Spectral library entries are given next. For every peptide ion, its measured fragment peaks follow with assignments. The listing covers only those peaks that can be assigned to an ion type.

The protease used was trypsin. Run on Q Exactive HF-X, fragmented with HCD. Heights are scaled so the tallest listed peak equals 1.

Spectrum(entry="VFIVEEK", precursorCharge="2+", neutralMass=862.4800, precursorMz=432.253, mz=[120.0826,219.1521,247.1474,258.1472,276.1588,387.1919,405.2040,504.2726,617.3596,764.4289], intensity=[1.000,0.690,0.256,0.125,0.202,0.185,0.183,0.295,0.573,0.280], label=["imm F","a2","b2","y2-H2O","y2","y3-H2O","y3","y4","y5","y6"])
Confidence in the match: 99%

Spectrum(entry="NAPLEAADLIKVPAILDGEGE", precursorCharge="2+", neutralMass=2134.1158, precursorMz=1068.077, mz=[186.0901,205.0843,282.1838,283.1429,340.1914,411.2283,415.1900,506.1792,510.2984,525.2762,597.2979,619.2630,782.3791,895.4607,900.4421,999.5238,1008.5465,1127.6163,1235.7158,1240.6857], intensity=[0.181,0.229,0.221,0.257,0.549,0.287,0.191,0.247,0.332,0.196,0.277,0.396,0.320,0.343,1.000,0.189,0.275,0.347,0.675,0.234], label=["b2","y2","int. APL","b3","int. PLE","int. APLE","int. LDGE","y5","int. PAILD","b5","int. PLEAAD","y6","b8","b9","y9","y10","b10","y11","b12","y12"])
Confidence in the match: 99%